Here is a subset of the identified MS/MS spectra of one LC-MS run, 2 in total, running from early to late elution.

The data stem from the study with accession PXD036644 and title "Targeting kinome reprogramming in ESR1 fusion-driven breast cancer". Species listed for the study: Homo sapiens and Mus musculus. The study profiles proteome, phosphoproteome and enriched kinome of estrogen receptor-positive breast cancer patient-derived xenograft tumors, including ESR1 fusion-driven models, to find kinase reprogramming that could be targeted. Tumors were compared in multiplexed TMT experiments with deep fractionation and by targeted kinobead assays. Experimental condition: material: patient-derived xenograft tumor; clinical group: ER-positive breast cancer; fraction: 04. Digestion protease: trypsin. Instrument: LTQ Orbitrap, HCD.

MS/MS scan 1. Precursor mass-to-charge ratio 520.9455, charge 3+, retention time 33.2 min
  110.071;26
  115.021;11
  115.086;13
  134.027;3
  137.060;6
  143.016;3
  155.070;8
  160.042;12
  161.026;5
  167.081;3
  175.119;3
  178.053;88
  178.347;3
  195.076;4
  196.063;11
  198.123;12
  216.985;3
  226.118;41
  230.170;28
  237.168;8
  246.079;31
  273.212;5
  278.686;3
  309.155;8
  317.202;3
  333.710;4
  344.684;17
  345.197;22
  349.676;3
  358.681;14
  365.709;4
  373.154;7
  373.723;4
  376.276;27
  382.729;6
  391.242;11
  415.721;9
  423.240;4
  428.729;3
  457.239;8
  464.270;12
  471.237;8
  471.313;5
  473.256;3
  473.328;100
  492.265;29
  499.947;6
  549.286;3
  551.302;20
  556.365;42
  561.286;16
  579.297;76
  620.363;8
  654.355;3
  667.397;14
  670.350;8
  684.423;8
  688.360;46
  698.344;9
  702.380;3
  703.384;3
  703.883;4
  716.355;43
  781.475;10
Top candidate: (tmt)-DFSHPQM(ox)PK(tmt)
Probability correct: 0.99
Alternatives: none found
Annotation: imm(H) 110.07 | internal PQ-CO 198.12 | internal PQ 226.12 | intact tag 230.17 | y2++ 237.17 | a1+ 317.20 | b1+ 345.20 | b4-H2O++ 349.68 | b4++ 358.68 | internal PQM(ox) 373.15 | y1+ 376.28 | y5-CH4SO++ 391.24 | y5++ 423.24 | a2+ 464.27 | b6++ 471.24 | y2+ 473.33 | b2+ 492.27 | a3+ 551.30 | y3-CH4SO+ 556.37 | b3-H2O+ 561.29 | b3+ 579.30 | y3+ 620.36 | y4-CH4SO+ 684.42 | a4+ 688.36 | b4-H2O+ 698.34 | b4+ 716.36 | y5-CH4SO+ 781.48

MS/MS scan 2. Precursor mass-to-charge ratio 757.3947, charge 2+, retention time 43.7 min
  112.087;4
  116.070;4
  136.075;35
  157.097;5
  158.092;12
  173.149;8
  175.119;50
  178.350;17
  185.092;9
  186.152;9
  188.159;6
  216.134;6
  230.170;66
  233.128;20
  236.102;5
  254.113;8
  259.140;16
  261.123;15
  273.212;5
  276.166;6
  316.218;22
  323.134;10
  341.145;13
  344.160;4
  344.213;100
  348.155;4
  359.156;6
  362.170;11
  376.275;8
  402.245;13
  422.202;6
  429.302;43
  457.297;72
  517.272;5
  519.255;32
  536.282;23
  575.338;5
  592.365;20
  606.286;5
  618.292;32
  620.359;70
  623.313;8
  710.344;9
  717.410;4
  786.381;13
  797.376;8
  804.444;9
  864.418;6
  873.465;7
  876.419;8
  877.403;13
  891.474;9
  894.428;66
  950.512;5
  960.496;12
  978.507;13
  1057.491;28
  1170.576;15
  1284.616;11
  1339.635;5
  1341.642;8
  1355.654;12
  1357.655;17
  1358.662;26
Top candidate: (tmt)-NLYPSSSPYTR
Probability correct: 0.99
Alternatives: none found
Annotation: imm(R-NH3) 112.09 | imm(Y) 136.08 | internal PS-CO 157.10 | y1-NH3+ 158.09 | y1+ 175.12 | internal PS 185.09 | intact tag 230.17 | internal YP-CO 233.13 | y2-NH3+ 259.14 | internal YP 261.12 | y2+ 276.17 | a1+ 316.22 | internal PYT-H2O 344.16 | b1+ 344.21 | internal YPS 348.16 | internal PSSS 359.16 | internal PYT 362.17 | y3-NH3+ 422.20 | a2+ 429.30 | b2+ 457.30 | y4-NH3+ 519.26 | y4+ 536.28 | a3+ 592.37 | y5-NH3+ 606.29 | b3+ 620.36 | y5+ 623.31 | y6+ 710.34 | b4+ 717.41 | y7+ 797.38 | b5+ 804.44 | b6-H2O+ 873.47 | y8-H2O+ 876.42 | y8-NH3+ 877.40 | b6+ 891.47 | y8+ 894.43 | a7+ 950.51 | b7-H2O+ 960.50 | b7+ 978.51 | y9+ 1057.49 | y10+ 1170.58